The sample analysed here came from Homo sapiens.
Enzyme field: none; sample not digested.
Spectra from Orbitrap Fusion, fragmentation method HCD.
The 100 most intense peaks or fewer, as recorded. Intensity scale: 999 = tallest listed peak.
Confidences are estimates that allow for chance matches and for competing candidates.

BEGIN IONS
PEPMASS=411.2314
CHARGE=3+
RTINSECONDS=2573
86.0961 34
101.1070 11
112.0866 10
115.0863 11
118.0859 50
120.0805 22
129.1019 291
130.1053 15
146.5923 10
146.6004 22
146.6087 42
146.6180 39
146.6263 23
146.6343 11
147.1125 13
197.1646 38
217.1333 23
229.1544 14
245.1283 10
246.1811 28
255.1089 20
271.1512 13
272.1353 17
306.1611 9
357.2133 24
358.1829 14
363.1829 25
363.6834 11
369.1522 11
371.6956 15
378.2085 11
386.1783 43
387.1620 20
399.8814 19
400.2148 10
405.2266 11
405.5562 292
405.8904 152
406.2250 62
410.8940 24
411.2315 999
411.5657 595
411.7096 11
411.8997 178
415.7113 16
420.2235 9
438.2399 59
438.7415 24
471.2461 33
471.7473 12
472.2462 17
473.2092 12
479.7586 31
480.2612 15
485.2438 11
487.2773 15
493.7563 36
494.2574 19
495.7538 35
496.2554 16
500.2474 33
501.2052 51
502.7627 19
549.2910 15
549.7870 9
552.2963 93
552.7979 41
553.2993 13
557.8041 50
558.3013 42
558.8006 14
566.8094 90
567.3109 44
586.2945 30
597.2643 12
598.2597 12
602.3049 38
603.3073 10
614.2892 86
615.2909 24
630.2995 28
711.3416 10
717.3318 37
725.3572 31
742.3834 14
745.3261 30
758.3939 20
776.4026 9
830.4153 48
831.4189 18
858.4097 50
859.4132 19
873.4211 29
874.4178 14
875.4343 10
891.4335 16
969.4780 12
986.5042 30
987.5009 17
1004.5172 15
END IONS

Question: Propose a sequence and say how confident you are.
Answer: KLDDRNPFKV
Conf.: high

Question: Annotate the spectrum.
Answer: 118.0859 -> y1; 246.1811 -> y2; 438.2399 -> y7^2; 495.7538 -> y8^2; 552.2963 -> y9^2; 357.2133 -> b3; 742.3834 -> b6; 371.6956 -> b6^2; 420.2235 -> b7^2; 986.5042 -> b8; 493.7563 -> b8^2; 557.8041 -> b9^2; 229.1544 -> y2-NH3; 306.1611 -> b5-NH3^2; 725.3572 -> b6-NH3; 363.1829 -> b6-NH3^2; 969.4780 -> b8-NH3; 485.2438 -> b8-NH3^2; 549.2910 -> b9-NH3^2; 101.1070 -> a1; 405.2266 -> precursor-H2O^3; 405.5562 -> precursor-NH3^3; 411.2315 -> precursor^3; 386.1783 -> int DRN; 387.1620 -> int DDR; 500.2474 -> int LDDR; 501.2052 -> int DDRN; 86.0961 -> immonium L/I; 112.0866 -> immonium R-NH3; 120.0805 -> immonium F; 363.6834 -> b6-NH3^2 isotope; 405.8904 -> precursor-NH3^3 isotope; 406.2250 -> precursor-NH3^3 2nd isotope; 411.5657 -> precursor^3 isotope; 411.8997 -> precursor^3 2nd isotope; 438.7415 -> y7^2 isotope; 494.2574 -> b8^2 isotope; 496.2554 -> y8^2 isotope; 552.7979 -> y9^2 isotope; 553.2993 -> y9^2 2nd isotope; 558.3013 -> b9^2 isotope; 558.8006 -> b9^2 2nd isotope; 987.5009 -> b8 isotope

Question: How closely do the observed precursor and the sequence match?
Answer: The m/z calculates to 411.2313, so the error is +0.2 ppm.

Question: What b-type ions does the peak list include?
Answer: b3, b6, b7, b8 and b9.

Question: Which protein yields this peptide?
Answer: WASH complex subunit 4 (WASHC4, Q2M389), residues 693 to 702.